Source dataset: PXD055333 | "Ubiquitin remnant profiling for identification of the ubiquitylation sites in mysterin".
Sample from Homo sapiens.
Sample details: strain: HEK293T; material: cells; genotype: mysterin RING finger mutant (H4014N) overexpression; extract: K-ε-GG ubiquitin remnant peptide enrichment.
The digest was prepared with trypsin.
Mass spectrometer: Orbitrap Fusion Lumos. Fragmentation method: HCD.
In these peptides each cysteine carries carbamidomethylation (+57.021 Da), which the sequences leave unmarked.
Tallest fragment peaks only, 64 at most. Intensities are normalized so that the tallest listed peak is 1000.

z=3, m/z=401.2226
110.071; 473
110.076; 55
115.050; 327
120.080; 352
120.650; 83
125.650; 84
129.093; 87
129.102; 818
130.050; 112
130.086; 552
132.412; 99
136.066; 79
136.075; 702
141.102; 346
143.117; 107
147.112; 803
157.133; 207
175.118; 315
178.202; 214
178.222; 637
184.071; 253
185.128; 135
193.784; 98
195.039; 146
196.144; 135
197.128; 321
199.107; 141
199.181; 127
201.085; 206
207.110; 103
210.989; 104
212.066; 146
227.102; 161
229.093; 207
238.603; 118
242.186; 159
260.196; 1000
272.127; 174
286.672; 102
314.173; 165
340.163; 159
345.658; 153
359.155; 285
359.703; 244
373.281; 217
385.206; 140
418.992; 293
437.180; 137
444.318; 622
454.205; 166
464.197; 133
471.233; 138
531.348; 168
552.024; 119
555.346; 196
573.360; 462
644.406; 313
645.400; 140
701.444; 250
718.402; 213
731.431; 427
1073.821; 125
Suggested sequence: NNK(gg)SAEAILK - confident
Mods: a diglycine remnant of ubiquitin on K3
Monoisotopic mass: 1200.6462 Da
Share of listed intensity explained: 42%
Backbone bonds with an ion: 7 of 9
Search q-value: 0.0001
Protein: Rabankyrin-5 (ANKFY1, Q9P2R3)
Location: 849-858
Order taken from the database: S4-A5
Fragment ions:
110.071; 473 ?
110.076; 55 ?
115.050; 327 ?
120.080; 352 ?
120.650; 83 ?
125.650; 84 ?
129.093; 87 ?
129.102; 818 y1-H2O
130.050; 112 ?
130.086; 552 y1-NH3
132.412; 99 ?
136.066; 79 ?
136.075; 702 ?
141.102; 346 ?
143.117; 107 ?
147.112; 803 y1
157.133; 207 ?
175.118; 315 ?
178.202; 214 ?
178.222; 637 ?
184.071; 253 ?
185.128; 135 ?
193.784; 98 ?
195.039; 146 ?
196.144; 135 ?
197.128; 321 ?
199.107; 141 ?
199.181; 127 ?
201.085; 206 ?
207.110; 103 ?
210.989; 104 ?
212.066; 146 b2-NH3
227.102; 161 ?
229.093; 207 b2
238.603; 118 ?
242.186; 159 y2-H2O
260.196; 1000 y2
272.127; 174 ?
286.672; 102 ?
314.173; 165 int EAI
340.163; 159 ?
345.658; 153 ?
359.155; 285 int SAEA
359.703; 244 ?
373.281; 217 y3
385.206; 140 int AEAI
418.992; 293 ?
437.180; 137 ?
444.318; 622 y4
454.205; 166 b3-NH3
464.197; 133 ?
471.233; 138 b3
531.348; 168 ?
552.024; 119 ?
555.346; 196 y5-H2O
573.360; 462 y5
644.406; 313 ?
645.400; 140 ?
701.444; 250 ?
718.402; 213 ?
731.431; 427 y7
1073.821; 125 ?